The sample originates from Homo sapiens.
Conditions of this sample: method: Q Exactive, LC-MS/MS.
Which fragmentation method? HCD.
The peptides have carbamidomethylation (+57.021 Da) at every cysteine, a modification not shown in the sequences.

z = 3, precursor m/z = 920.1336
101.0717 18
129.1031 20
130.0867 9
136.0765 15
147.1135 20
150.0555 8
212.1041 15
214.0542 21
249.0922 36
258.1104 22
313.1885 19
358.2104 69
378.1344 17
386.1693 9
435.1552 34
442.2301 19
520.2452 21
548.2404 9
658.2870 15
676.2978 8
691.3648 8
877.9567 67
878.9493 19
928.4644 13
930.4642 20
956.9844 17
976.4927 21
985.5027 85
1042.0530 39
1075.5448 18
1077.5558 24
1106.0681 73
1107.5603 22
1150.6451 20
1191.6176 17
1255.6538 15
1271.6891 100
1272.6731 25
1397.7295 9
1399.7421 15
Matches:
1) TM[+15.9949]EGIGAIGGTPPAFNRAAPGAEFAPNK 90%
Molecular formula: C121H188N34O38S
Mass error: +8.9 ppm
Bonds covered: 13 of 27
Observed mass: 2757.379 Da
Order not fixed by the main ion series: T1-M2, P12-A19, P20-A25, P26-N27
Peak assignments: 129.1031 (y1-18), 130.0867 (y1-17), 147.1135 (y1), 212.1041 (int PN), 249.0922 (b2), 258.1104 (int GAE), 358.2104 (y3), 378.1344 (b3), 435.1552 (b4), 520.2452 (a5), 548.2404 (b5), 658.2870 (b7-18), 676.2978 (b7), 877.9567 (y17^2), 928.4644 (y18^2), 930.4642 (y9), 956.9844 (y19^2), 976.4927 (y20-18^2), 985.5027 (y20^2), 1042.0530 (y21^2), 1077.5558 (y22^2), 1106.0681 (y23^2), 1255.6538 (y26^2)